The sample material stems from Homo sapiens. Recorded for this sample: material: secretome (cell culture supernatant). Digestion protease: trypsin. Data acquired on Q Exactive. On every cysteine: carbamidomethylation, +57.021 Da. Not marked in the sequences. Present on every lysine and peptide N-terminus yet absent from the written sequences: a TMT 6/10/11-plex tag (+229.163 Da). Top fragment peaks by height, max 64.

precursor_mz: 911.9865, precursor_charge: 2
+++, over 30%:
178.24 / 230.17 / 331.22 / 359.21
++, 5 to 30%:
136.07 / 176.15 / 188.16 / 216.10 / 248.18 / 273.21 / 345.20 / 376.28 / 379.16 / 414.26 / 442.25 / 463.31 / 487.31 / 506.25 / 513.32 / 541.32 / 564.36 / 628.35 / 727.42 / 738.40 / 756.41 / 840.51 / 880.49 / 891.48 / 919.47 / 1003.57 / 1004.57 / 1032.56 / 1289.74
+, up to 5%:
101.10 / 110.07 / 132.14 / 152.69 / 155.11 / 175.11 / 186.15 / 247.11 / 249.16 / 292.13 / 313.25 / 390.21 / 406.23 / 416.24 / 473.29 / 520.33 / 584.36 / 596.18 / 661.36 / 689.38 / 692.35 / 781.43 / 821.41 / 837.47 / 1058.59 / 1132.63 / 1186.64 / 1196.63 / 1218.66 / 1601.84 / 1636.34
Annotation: y1 at 376.28, y2 at 463.31, y3 at 564.36, y4 at 727.42, y5 at 840.51, y6 at 1003.57, y8 at 1218.66, b1 at 359.21, b2 at 506.25, b4 at 692.35, b2-64 at 442.25, b3-64 at 541.32, b4-64 at 628.35, b5-64 at 756.41, b6-64 at 919.47, b7-64 at 1032.56, a1 at 331.22, int SQY at 379.16, whole tag at 230.17
First choice: EM(+15.99)VSQYLYTSK
Certainty: very strong
Modified residues: oxidation on M2; Molecular formula: C76[13C]8H133N15[15N]2O25S; Theoretical neutral mass: 1821.9588 Da; Mass error: -0.2 ppm; Share of listed intensity explained: 59%; Measured neutral mass: 1821.958 Da